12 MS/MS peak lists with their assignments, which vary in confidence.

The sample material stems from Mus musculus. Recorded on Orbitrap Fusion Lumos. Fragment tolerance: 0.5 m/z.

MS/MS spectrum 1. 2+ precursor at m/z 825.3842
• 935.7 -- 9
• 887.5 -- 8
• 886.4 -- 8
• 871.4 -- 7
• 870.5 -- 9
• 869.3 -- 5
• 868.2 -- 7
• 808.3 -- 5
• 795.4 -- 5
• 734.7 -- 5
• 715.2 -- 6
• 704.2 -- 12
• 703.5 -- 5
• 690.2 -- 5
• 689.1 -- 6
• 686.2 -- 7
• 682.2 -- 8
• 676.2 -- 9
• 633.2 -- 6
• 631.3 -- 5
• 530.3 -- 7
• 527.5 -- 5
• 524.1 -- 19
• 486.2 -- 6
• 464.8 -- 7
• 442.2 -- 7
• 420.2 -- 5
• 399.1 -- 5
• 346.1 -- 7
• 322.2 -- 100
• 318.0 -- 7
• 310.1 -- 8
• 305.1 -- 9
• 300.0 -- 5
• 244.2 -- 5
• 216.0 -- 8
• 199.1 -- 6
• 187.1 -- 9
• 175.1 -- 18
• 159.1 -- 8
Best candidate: not identified

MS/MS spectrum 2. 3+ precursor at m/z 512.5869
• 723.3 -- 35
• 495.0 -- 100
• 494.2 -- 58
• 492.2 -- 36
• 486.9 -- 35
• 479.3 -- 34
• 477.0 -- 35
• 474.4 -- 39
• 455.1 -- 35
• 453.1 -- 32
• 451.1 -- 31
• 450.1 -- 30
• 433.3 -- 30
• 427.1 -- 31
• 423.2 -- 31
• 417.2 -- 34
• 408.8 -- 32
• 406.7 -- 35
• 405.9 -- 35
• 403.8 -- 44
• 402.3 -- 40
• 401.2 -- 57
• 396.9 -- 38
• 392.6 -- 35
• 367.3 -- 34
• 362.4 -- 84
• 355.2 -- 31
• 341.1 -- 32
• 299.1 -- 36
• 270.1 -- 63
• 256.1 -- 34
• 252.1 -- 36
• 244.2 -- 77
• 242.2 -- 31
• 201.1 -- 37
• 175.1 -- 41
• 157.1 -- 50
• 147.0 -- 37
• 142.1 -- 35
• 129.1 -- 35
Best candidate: SSSSLLAS(ph)PSHIAAK (prob. 0.70)
Interpreted peaks: 147.0 y1 or a2, 175.1 b2, 362.4 y7^2, 723.3 y7

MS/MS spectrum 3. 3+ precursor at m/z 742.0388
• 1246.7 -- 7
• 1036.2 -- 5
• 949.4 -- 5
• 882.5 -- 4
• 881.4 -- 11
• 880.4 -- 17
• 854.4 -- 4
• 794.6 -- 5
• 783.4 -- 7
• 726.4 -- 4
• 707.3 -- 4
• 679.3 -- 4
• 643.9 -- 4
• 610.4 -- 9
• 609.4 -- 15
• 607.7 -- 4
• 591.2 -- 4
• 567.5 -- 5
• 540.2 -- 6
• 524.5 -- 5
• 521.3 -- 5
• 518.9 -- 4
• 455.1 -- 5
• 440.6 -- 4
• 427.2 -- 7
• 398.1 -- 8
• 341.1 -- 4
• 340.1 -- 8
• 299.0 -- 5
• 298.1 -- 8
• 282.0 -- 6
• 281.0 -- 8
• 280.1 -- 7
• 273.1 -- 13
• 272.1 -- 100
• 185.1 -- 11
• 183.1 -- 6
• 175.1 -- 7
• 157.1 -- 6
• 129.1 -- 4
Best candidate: no peptide assigned

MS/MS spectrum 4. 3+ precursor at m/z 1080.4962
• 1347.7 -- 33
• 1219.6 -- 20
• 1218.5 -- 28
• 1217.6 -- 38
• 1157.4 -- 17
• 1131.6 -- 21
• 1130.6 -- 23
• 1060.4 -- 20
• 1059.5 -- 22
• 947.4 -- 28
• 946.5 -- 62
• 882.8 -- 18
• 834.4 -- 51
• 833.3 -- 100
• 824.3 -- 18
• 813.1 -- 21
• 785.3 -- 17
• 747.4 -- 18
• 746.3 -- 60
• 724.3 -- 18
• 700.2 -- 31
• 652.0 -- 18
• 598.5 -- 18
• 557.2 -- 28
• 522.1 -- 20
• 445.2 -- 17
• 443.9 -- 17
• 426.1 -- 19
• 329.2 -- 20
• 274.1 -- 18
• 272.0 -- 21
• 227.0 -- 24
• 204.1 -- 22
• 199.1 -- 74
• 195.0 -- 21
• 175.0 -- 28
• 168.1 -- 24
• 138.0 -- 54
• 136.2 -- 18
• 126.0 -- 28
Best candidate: no reliable match

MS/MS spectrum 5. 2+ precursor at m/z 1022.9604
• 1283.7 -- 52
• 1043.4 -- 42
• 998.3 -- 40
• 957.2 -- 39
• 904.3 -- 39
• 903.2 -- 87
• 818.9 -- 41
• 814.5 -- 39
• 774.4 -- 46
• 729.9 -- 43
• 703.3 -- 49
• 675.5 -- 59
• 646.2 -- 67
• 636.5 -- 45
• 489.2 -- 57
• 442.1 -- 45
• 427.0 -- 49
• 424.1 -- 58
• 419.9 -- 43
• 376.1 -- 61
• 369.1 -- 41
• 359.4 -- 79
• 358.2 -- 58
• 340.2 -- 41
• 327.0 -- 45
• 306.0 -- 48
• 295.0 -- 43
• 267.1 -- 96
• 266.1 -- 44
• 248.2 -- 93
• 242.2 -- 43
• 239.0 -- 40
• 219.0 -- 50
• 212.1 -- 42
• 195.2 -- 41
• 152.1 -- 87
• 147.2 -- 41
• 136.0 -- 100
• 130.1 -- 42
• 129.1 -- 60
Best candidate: YMLTHQELAS(ph)DGEIQTK as its M+1 isotope (prob. 0.99)
Interpreted peaks: 129.1 y1-H2O, 147.2 y1, 248.2 y2, 267.1 a2, 295.0 b2, 376.1 y3, 489.2 y4, 636.5 b11-H3PO4^2, 646.2 b5, 675.5 y6, 774.4 b6, 818.9 y14^2, 903.2 b7, 904.3 b7 M+1, 957.2 y8, 1043.4 y10-H3PO4

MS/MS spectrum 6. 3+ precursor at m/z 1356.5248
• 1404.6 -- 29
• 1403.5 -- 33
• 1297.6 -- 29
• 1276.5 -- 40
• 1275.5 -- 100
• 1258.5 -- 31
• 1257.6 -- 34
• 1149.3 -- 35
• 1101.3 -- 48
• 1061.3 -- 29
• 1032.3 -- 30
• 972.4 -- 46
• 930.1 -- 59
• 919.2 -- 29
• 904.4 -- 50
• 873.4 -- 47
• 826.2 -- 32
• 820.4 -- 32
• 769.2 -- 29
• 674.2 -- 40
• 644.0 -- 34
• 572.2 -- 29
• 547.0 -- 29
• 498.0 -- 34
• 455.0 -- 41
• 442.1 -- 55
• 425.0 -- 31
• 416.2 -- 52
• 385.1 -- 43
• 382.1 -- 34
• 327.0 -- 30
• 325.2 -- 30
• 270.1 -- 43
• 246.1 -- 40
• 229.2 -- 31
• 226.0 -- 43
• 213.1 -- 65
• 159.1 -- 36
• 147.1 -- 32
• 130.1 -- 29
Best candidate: no confident match

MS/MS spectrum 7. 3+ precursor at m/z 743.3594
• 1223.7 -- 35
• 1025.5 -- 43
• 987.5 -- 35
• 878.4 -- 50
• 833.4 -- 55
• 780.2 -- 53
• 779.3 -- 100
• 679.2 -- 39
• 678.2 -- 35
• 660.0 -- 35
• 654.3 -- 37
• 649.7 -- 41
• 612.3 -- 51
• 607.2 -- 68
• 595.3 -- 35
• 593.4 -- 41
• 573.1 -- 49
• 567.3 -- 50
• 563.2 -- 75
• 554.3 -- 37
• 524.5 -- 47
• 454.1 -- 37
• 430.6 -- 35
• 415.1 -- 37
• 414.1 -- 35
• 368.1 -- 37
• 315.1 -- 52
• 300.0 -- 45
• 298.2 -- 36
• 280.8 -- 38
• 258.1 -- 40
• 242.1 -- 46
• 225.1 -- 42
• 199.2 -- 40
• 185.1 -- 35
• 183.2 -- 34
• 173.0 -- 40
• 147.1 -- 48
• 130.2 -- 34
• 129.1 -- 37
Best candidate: no peptide assigned

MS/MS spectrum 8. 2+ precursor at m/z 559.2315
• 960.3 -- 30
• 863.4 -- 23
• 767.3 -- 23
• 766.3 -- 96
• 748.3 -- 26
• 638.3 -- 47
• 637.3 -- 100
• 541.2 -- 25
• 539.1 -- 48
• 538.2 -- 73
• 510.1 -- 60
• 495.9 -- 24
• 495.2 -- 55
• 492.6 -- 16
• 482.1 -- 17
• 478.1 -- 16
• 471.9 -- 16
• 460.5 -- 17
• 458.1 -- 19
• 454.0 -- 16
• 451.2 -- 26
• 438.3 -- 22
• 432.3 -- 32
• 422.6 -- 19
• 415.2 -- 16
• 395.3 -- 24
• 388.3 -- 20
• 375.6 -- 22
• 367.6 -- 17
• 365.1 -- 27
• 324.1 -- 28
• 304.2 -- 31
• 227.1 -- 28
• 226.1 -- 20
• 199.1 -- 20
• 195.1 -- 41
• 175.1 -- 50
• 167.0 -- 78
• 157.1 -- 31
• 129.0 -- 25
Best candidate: SS(ph)PEVSFER (prob. 0.75) or S(ph)SPEVSFER (prob. 0.25)
The doubt is over which residue is modified.
Interpreted peaks for the leading candidate: 157.1 b2-H3PO4 or y1-H2O, 175.1 y1, 227.1 a2, 304.2 y2, 324.1 a3, 432.3 y7^2, 451.2 y3, 510.1 precursor-H3PO4^2, 538.2 y4, 637.3 y5, 638.3 y5 M+1, 748.3 y6-H2O, 766.3 y6, 767.3 y6 M+1, 863.4 y7

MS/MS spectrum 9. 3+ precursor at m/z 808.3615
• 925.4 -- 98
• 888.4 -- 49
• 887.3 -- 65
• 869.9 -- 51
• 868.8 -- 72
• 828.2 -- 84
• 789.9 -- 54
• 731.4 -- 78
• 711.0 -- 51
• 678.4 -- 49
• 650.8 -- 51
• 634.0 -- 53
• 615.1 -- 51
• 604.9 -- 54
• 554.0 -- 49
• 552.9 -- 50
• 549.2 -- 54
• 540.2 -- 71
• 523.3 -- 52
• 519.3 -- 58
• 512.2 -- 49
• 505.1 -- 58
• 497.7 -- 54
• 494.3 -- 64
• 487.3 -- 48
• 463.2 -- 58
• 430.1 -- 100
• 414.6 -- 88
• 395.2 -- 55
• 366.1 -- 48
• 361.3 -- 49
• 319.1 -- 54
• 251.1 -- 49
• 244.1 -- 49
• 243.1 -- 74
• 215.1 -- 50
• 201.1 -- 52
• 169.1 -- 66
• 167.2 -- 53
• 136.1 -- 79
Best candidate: HIDSSPYSPAYLS(ph)PPPESGWR (prob. 0.60) or HIDSSPYS(ph)PAYLSPPPESGWR (prob. 0.35)
The doubt is over which residue is modified.
Interpreted peaks for the leading candidate: 136.1 Y immonium, 251.1 b2, 319.1 b6^2, 361.3 y2, 366.1 b3, 505.1 y4, 540.2 b5, 731.4 y6, 828.2 y7, 887.3 b8, 925.4 y8

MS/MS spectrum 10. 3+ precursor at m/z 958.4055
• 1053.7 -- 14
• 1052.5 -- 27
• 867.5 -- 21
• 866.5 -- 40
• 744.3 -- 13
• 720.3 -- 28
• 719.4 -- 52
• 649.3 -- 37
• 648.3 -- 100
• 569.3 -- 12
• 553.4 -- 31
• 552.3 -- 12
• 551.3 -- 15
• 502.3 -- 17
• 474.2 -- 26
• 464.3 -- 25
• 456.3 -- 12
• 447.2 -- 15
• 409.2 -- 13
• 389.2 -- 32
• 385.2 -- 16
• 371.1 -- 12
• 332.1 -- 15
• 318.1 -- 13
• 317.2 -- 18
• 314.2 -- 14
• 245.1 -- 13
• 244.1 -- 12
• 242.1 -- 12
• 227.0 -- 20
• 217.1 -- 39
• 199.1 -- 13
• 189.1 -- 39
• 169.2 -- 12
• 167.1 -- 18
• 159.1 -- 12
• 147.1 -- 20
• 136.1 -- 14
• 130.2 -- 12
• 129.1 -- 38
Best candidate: no confident match

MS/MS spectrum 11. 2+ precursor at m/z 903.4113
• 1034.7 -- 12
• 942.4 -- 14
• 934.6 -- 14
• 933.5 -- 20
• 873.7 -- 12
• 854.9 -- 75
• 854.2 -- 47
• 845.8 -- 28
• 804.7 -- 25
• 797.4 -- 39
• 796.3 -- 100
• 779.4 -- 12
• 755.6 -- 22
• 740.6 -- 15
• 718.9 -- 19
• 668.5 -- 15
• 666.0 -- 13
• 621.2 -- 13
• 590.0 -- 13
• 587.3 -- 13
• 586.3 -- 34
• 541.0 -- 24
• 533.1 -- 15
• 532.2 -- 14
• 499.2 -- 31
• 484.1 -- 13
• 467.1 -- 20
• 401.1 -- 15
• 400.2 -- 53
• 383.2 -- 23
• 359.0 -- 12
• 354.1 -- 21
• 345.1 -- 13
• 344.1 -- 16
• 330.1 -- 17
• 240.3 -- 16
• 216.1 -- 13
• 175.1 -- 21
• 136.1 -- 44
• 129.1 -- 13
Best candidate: SQSS(ph)GSSATHPISVPGAR (prob. 0.35) or SQSSGSS(ph)ATHPISVPGAR (prob. 0.20) or SQS(ph)SGSSATHPISVPGAR (prob. 0.15) or SQSSGS(ph)SATHPISVPGAR (prob. 0.15)
The doubt is over which residue is modified.
Interpreted peaks for the leading candidate: 175.1 y1, 216.1 b2, 383.2 y4-NH3, 400.2 y4, 401.1 y4 M+1, 499.2 y5, 586.3 y6, 587.3 y6 M+1, 779.4 y8-NH3, 796.3 y8, 797.4 y8 M+1, 854.9 precursor-H3PO4^2, 933.5 y9, 934.6 y9 M+1, 1034.7 y10

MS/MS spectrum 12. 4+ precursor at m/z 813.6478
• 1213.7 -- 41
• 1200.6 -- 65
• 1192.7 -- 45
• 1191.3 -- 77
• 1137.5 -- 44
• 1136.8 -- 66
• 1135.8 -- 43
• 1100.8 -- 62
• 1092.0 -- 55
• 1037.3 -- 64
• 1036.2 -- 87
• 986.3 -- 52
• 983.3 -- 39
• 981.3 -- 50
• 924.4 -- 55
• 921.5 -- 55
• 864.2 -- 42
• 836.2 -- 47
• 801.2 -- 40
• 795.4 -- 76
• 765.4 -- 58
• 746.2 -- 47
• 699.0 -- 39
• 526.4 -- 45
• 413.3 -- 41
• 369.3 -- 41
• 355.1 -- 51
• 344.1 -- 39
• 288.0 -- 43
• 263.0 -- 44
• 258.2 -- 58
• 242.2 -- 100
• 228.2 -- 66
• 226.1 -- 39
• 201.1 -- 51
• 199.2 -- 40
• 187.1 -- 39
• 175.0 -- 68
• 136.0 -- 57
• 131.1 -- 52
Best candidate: unidentified